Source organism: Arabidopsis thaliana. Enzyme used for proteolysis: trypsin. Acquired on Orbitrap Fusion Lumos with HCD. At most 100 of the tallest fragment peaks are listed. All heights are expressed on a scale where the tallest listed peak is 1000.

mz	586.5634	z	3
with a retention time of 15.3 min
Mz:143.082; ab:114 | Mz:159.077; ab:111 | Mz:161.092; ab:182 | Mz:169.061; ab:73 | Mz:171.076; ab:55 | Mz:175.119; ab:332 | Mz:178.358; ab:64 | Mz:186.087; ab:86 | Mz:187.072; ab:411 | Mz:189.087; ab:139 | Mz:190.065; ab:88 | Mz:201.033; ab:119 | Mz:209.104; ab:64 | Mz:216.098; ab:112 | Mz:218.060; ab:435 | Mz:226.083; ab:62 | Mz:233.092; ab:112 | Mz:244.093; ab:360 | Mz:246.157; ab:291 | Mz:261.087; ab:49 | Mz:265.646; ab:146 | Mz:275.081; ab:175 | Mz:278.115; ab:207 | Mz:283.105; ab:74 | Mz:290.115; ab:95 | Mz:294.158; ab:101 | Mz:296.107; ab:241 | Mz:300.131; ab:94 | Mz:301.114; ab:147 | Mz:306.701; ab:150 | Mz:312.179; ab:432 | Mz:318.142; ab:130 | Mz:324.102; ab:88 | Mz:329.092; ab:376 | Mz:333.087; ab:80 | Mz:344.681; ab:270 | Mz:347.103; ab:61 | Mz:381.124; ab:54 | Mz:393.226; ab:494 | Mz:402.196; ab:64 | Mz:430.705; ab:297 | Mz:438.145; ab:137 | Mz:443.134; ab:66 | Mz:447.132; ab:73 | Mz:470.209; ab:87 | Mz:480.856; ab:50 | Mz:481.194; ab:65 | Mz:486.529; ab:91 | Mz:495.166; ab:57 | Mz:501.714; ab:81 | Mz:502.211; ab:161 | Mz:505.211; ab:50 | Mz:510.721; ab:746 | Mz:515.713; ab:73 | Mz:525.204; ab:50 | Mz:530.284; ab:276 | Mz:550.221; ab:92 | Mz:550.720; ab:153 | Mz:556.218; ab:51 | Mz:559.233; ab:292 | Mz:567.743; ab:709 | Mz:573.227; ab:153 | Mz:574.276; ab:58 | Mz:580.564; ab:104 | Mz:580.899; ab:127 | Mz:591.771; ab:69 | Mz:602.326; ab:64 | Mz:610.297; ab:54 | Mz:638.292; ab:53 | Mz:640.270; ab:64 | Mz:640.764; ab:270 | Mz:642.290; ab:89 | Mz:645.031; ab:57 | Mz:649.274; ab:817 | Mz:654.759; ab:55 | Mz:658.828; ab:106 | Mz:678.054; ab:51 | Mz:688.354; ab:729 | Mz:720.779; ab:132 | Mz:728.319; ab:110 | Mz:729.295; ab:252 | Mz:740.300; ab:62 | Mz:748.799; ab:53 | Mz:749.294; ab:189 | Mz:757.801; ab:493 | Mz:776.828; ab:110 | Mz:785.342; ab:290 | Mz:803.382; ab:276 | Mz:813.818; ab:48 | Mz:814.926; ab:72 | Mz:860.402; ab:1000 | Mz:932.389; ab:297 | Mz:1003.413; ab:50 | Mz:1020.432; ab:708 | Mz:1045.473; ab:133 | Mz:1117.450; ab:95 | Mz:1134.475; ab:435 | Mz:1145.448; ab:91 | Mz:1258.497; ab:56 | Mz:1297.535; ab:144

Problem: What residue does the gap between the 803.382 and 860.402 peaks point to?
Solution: Spacing 57.020 -> glycine (G), residue mass 57.021.

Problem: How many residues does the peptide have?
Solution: It has 16 residues.

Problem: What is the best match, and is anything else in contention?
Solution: GGEGC[Carbamidomethyl]YNC[Carbamidomethyl]GDTGHFAR
Match probability: 0.99
Also possible: none found

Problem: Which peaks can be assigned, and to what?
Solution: TG internal = 159.08 | GE-H2O internal = 169.06 | y(1) = 175.12 | GE internal = 187.07 | GC[Carbamidomethyl]-CO internal = 190.07 | a(3) = 216.10 | GC[Carbamidomethyl] internal = 218.06 | b(3)-H2O = 226.08 | b(3) = 244.09 | y(2) = 246.16 | y(4)(2+) = 265.65 | NC[Carbamidomethyl] internal = 275.08 | YN internal = 278.12 | b(4)-H2O = 283.11 | y(5)(2+) = 294.16 | C[Carbamidomethyl]Y-CO internal = 296.11 | b(4) = 301.11 | C[Carbamidomethyl]Y internal = 324.10 | EGC[Carbamidomethyl]-H2O internal = 329.09 | C[Carbamidomethyl]GD internal = 333.09 | y(6)(2+) = 344.68 | EGC[Carbamidomethyl] internal = 347.10 | GC[Carbamidomethyl]Y internal = 381.12 | y(3) = 393.23 | y(7)(2+) = 402.20 | y(8)(2+) = 430.71 | C[Carbamidomethyl]YN internal = 438.15 | b(5)-H2O = 443.13 | NC[Carbamidomethyl]GD internal = 447.13 | GC[Carbamidomethyl]YN internal = 495.17 | y(9)-H2O(2+) = 501.71 | y(9)-NH3(2+) = 502.21 | y(9)(2+) = 510.72 | y(4) = 530.28 | y(10)-NH3(2+) = 559.23 | y(10)(2+) = 567.74 | precursor-H2O(3+) = 580.56 | precursor-H2O(3+) 13C = 580.90 | y(11)-H2O(2+) = 640.27 | y(11)-NH3(2+) = 640.76 | y(11)(2+) = 649.27 | y(6) = 688.35 | y(12)-NH3(2+) = 720.78 | y(12)(2+) = 729.30 | y(13)-H2O(2+) = 748.80 | y(13)-NH3(2+) = 749.29 | y(13)(2+) = 757.80 | y(7) = 803.38 | y(8) = 860.40 | y(9)-NH3 = 1003.41 | y(9) = 1020.43 | y(10)-NH3 = 1117.45 | y(10) = 1134.48 | y(11) = 1297.54

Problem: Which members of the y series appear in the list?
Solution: y1, y2, y3, y4, y5, y6, y7, y8, y9, y10, y11, y12 and y13.

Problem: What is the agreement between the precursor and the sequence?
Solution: The deviation from the calculated m/z of 586.5633 is +0.1 ppm.

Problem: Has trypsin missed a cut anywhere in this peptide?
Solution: No.

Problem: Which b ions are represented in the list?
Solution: b3 and b4.